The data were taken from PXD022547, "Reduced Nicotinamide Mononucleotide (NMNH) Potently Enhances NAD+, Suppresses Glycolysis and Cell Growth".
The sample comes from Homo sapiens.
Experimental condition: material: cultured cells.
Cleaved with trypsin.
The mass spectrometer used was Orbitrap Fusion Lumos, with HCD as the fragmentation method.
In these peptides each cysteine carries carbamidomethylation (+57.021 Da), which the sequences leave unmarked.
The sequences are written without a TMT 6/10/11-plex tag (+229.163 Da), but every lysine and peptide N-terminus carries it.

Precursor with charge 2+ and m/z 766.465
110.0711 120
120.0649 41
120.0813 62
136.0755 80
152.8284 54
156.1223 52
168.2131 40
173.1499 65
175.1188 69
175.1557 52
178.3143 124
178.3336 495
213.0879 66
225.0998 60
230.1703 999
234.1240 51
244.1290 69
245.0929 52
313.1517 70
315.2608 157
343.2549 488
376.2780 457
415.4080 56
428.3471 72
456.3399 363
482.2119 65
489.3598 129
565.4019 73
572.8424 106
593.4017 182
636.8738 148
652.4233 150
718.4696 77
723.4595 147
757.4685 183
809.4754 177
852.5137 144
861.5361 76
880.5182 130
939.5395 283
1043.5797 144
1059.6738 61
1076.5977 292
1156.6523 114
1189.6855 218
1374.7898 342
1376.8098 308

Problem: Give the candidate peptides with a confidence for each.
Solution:
1. LLHSEAYLK (99%)

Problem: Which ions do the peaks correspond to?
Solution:
y1 376.2780
y2 489.3598
y3 652.4233
y4 723.4595
y5 852.5137
y6 939.5395
y7 1076.5977
y8 1189.6855
b1 343.2549
b2 456.3399
b3 593.4017
b5 809.4754
b6 880.5182
b7 1043.5797
b8 1156.6523
a1 315.2608
a2 428.3471
a3 565.4019
prec-H2O²⁺ 757.4685
internal HS 225.0998
imm. H 110.0711
imm. Y 136.0755
intact tag 230.1703

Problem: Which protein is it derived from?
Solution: Protein polybromo-1 (PBRM1, Q86U86), residues 1604 to 1612.